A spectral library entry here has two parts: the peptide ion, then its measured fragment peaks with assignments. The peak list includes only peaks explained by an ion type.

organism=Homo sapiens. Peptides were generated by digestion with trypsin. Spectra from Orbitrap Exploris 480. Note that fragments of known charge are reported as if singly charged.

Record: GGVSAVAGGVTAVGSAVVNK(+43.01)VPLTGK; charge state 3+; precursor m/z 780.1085
1411.839=7% [y14]
1340.725=8% [b17]
1312.769=25% [y13]
1241.660=8% [b16]
1097.681=14% [y10]
1026.562=20% [b13]
998.609=36% [y9]
927.493=10% [b12]
899.535=32% [y8]
785.487=8% [y7]
755.412=6% [b10]
737.406=6% [b10-18]
614.391=21% [y6]
542.298=19% [b7]
515.322=100% [y5]
471.261=14% [b6]
372.190=20% [b5]
354.179=16% [b5-18]
305.188=12% [y3]
299.171=7% [int(AVAG)]
214.120=6% [b3]
204.135=12% [y2]
Reliability: 90%

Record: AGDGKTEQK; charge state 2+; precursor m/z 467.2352
933.470=100% [p]
862.434=25% [y8]
805.405=21% [y7]
787.364=3% [b8]
690.384=5% [y6]
659.310=5% [b7]
505.264=8% [y4]
458.726=3% [p-17(2+)]
458.239=7% [p-18(2+)]
345.695=7% [y6(2+)]
275.173=6% [y2]
258.146=5% [y2-17]
244.093=3% [b3]
186.126=4% [int(GK)]
147.114=11% [y1]
130.087=7% [y1-17]
129.103=28% [y1-18]
129.067=8% [b2]
102.055=5% [immonium E]
101.108=3% [immonium K]
101.071=5% [a2]
Reliability: 99%